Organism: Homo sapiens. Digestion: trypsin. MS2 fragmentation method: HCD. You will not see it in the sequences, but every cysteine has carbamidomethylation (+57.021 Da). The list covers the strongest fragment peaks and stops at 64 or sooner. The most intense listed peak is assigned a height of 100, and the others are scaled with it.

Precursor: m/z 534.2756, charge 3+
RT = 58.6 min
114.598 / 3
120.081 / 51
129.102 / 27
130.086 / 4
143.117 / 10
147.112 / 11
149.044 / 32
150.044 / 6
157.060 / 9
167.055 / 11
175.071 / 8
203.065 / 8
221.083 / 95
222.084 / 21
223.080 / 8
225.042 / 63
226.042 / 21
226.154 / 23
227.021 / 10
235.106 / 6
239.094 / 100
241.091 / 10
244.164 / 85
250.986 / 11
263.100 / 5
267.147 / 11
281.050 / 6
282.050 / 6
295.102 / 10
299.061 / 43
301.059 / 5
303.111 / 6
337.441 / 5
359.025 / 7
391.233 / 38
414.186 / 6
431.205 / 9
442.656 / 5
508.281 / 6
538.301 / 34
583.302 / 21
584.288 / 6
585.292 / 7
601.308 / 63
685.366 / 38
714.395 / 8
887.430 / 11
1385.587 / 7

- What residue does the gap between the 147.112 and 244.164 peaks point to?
  Observed 97.052, residue mass 97.053, matched to proline (P).

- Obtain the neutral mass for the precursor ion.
  1599.805 Da, obtained as 3 × (m/z − 1.00728).

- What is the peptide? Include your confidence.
  KNGMIGLSDFFFPK (prob. 99%)

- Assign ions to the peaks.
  {"imm(F)": 120.081, "y1-H2O": 129.102, "y1-NH3": 130.086, "y1": 147.112, "y2-H2O": 226.154, "y2": 244.164, "int NGM": 303.111, "y3": 391.233, "b4-NH3": 414.186, "b4": 431.205, "y4": 538.301, "b6-H2O": 583.302, "b6-NH3": 584.288, "b6": 601.308, "y5": 685.366, "b7": 714.395, "y7": 887.430}

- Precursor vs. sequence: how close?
  Calculation gives m/z 534.2779, hence an error of -4.3 ppm.